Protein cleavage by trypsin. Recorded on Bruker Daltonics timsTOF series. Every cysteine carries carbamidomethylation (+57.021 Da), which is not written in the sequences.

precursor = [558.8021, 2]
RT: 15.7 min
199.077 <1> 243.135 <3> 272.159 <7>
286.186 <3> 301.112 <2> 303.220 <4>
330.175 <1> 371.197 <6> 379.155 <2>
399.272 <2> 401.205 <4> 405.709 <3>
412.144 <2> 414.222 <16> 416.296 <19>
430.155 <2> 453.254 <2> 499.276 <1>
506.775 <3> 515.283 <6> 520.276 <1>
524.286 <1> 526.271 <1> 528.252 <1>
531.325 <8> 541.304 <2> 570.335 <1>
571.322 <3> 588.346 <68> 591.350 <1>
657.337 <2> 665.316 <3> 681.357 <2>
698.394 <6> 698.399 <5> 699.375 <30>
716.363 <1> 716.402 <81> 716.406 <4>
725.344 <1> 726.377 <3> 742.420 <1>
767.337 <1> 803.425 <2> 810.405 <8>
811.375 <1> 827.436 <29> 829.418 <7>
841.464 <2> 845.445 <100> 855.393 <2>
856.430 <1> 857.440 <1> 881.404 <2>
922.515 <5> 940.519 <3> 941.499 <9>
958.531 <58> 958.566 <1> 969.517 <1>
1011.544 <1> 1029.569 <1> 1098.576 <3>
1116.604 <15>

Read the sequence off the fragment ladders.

The precursor sits at m/z 558.8021 with charge 2+, so the neutral mass is 1115.590 Da.

y-ion series, C-terminus onward, starting at 19.018 (water plus a proton):
y? 416.296: +397.278 = residues left unassigned
y? 531.325: +115.029 = D
y? 588.346: +57.021 = G
y? 716.406: +128.060 = Q
y? 845.445: +129.039 = E
y? 958.531: +113.086 = L/I
y? 1029.569: +71.038 = A
The last y ion falls 87.03 short of MH+, which corresponds to S

Starting from a proton (1.007), the b series reads from the N-terminus:
b? 272.159: +271.152 = residues left unassigned
b? 401.205: +129.046 = E

Partial sequence: SALEQGD(397.278 Da). Mass does not tell L from I, so L stands for either.

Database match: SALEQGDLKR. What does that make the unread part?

LKR accounts for the 397.278 gap (calc. 397.280).
Whole peptide: calculated 1115.593 Da, measured 1115.590.

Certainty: confident, 99%
Explained peaks: 416.296 y3, 531.325 y4, 588.346 y5, 716.406 y6, 845.445 y7, 958.531 y8, 1029.569 y9, 515.283 y9(2+), 272.159 b3, 401.205 b4, 286.186 y2-NH3, 399.272 y3-NH3, 570.335 y5-H2O, 571.322 y5-NH3, 698.394 y6-H2O, 699.375 y6-NH3, 827.436 y7-H2O, 414.222 y7-H2O(2+), 940.519 y8-H2O, 941.499 y8-NH3, 1011.544 y9-H2O, 506.775 y9-NH3(2+), 1116.604 prec, 243.135 int LE, 301.112 int QGD, 430.155 int EQGD